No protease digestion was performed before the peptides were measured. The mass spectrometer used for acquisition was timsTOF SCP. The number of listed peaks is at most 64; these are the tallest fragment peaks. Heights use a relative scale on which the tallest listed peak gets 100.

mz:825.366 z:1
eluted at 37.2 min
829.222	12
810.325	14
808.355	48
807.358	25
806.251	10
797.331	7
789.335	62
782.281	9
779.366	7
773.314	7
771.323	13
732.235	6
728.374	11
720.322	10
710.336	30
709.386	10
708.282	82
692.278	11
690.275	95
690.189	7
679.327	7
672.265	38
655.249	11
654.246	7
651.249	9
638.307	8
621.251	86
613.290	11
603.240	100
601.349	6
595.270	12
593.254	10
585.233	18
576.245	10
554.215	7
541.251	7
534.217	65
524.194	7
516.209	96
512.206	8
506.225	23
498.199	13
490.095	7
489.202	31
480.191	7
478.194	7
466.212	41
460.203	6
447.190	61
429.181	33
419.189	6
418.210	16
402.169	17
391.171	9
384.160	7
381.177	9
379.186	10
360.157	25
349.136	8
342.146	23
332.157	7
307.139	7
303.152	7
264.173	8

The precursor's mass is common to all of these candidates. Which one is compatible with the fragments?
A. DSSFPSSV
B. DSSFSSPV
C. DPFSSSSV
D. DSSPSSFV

C - DPFSSSSV. Series b and y, matched ions: 4 for A, 3 for B, 9 for C and 2 for D.

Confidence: secure, 99%
Matched peaks: {"a_3": 332.157, "internal SSSS": 349.136, "b_3": 360.157, "y_4": 379.186, "a_4": 419.189, "b_4-18": 429.181, "b_4": 447.190, "y_5": 466.212, "a_5": 506.225, "b_5-18": 516.209, "b_5": 534.217, "a_6": 593.254, "y_6-18": 595.270, "b_6-18": 603.240, "y_6": 613.290, "b_6": 621.251, "b_7-18": 690.275, "b_7": 708.282, "y_7": 710.336, "prec-18": 807.358, "prec-17": 808.355}